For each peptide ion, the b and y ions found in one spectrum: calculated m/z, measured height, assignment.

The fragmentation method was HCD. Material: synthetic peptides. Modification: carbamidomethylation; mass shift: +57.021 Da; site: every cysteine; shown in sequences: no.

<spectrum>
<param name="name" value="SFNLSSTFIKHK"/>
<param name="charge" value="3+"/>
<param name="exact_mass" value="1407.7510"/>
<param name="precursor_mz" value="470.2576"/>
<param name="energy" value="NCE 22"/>
<mz>235.108 284.172 349.151 430.753 462.235 474.269 530.811 587.833 661.367 672.419 947.531</mz>
<abundance>17 2 5 2 2 16 16 100 5 2 4</abundance>
<annotation>"b2+" "y2+" "b3+" "y7++" "b4+" "y8++" "y9++" "y10++" "y11++" "y5+" "y8+"</annotation>
</spectrum>

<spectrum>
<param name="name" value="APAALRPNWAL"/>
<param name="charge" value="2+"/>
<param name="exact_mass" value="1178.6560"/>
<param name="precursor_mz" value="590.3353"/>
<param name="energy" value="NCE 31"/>
<mz>132.102 169.097 203.139 240.134 311.171 424.255 489.269 524.788 554.817 580.357 600.314 756.415 791.452 869.499 940.536 977.532 1011.573 1048.569 1108.626</mz>
<abundance>14 50 15 30 14 3 61 14 32 20 7 22 36 40 53 32 100 13 11</abundance>
<annotation>"y1+" "b2+" "y2+" "b3+" "b4+" "b5+" "b9++" "b10++" "y10++" "b6+" "y5+" "y6+" "b8+" "y7+" "y8+" "b9+" "y9+" "b10+" "y10+"</annotation>
</spectrum>

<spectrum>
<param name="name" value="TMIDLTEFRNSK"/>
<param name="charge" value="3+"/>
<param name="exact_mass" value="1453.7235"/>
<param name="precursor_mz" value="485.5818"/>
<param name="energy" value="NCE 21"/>
<mz>233.095 441.227 497.769 555.283 611.825 677.345</mz>
<abundance>13 2 6 18 100 8</abundance>
<annotation>"b2+" "y7++" "y8++" "y9++" "y10++" "y11++"</annotation>
</spectrum>

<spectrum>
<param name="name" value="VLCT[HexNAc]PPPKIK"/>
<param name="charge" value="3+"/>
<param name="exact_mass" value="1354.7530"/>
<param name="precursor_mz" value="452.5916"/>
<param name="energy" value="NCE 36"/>
<mz>147.113 213.160 260.197 340.229 373.190 485.345 582.397 679.450</mz>
<abundance>11 22 11 13 9 18 61 100</abundance>
<annotation>"y1+" "b2+" "y2+" "y6++" "b3+" "y4+" "y5+" "y6+"</annotation>
</spectrum>

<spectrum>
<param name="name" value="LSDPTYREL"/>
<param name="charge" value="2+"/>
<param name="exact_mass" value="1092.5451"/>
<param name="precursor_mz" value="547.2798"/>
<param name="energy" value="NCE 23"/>
<mz>132.102 201.123 316.150 341.182 389.708 413.203 417.246 447.222 481.733 490.738 514.251 580.309 677.314 681.357 778.409 833.415 893.436 962.458 980.468</mz>
<abundance>1 30 35 1 53 2 5 47 7 3 1 7 1 10 100 2 54 4 30</abundance>
<annotation>"y1+" "b2+" "b3+" "y5++" "y6++" "b4+" "y3+" "y7++" "b8++" "y8++" "b5+" "y4+" "b6+" "y5+" "y6+" "b7+" "y7+" "b8+" "y8+"</annotation>
</spectrum>